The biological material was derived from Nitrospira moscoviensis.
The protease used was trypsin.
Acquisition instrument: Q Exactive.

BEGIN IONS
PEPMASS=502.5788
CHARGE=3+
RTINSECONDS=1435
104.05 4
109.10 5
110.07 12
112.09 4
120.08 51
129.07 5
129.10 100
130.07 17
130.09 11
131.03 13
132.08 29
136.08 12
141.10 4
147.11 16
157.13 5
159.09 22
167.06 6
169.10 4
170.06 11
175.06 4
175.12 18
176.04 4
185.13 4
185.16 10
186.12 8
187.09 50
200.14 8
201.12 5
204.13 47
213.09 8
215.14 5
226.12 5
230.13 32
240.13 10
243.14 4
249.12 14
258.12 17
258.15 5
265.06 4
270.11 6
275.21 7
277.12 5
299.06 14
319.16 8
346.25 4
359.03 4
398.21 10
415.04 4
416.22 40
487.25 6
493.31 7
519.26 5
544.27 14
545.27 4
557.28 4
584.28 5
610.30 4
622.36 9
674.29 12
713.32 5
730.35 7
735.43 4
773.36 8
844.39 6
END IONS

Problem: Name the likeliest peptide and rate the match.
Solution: AWFEKNWGAPDGK
Probability correct: 99%

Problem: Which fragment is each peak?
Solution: F immonium 120.08 | y1-H2O 129.10 | y1-NH3 130.09 | y1 147.11 | W immonium 159.09 | y2-H2O 186.12 | y2 204.13 | int. GAP 226.12 | a2 230.13 | b2 258.12 | int. PDG 270.11 | y3 319.16 | y4-H2O 398.21 | y4 416.22 | y5 487.25 | int. FEKN 519.26 | y6 544.27 | y7-NH3 713.32 | y7 730.35 | y8 844.39

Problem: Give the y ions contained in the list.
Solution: y1, y2, y3, y4, y5, y6, y7 and y8.